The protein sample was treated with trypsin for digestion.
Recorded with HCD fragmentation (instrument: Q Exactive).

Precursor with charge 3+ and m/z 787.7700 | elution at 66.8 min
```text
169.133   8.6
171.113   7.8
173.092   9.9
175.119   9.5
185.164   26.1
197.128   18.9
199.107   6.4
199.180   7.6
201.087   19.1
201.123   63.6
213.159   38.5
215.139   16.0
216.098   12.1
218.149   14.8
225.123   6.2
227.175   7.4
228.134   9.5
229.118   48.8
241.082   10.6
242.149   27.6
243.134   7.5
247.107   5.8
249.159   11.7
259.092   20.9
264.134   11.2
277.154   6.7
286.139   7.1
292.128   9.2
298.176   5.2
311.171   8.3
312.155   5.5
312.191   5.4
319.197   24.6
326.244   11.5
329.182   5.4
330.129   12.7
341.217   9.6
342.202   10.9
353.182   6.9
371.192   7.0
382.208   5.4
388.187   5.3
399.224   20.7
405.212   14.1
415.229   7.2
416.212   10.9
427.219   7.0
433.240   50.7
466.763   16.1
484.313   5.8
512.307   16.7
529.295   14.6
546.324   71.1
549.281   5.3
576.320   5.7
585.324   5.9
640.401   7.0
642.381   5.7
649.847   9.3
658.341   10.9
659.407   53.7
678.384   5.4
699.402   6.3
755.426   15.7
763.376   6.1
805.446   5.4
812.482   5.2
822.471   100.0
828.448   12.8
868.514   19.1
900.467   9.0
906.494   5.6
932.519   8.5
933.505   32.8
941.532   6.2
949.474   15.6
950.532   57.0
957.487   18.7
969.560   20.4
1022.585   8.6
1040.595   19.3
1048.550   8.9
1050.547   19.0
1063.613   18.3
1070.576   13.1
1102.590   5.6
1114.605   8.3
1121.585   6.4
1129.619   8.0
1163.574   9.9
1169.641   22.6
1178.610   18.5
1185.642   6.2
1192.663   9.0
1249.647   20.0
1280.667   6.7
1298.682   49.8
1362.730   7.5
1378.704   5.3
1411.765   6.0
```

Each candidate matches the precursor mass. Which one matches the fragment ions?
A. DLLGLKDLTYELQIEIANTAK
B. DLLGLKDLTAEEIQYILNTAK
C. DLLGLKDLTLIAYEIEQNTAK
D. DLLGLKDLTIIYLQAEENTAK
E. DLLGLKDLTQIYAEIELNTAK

(B)

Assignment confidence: 99%
Ions assigned:
ion	m/z
y7+	822.471
y5+	546.324
a2+	201.123
y8+	950.532
y6+	659.407
y4+	433.240
b12+	1298.682
b2+	229.118
y8-NH3+	933.505
internal IQ	242.149
y3+	319.197
b11+	1169.641
internal EE	259.092
b4+	399.224
b9+	969.560
b10+	1040.595
internal AE	201.087
b8+	868.514
internal LT-H2O	197.128
y9+	1063.613
b5+	512.307
y8-H2O++	466.763
internal LT	215.139
b7+	755.426
y2+	218.149
y5-NH3+	529.295
internal IQY	405.212
internal AEE	330.129
internal NT	216.098
internal YI-CO	249.159
internal QY-CO	264.134
y4-NH3+	416.212
b3+	342.202
internal EE-H2O	241.082
internal TA	173.092
internal ILN	341.217
internal LN	228.134
b12++	649.847
internal QY	292.128
y10+	1192.663
b10-H2O+	1022.585
y8-H2O+	932.519
internal LNT-H2O	311.171
internal LG	171.113
internal LL-CO	199.180
internal EI	243.134
internal LL	227.175
y4-H2O+	415.229
internal EIQ	371.192
b6+	640.401
internal EIQ-H2O	353.182
internal YI	277.154
b12-H2O+	1280.667
internal EI-H2O	225.123
b13+	1411.765
b11++	585.324
a5+	484.313
y6-NH3+	642.381
b11-H2O++	576.320
b6-NH3++	312.191
internal LNT	329.182
y7-NH3+	805.446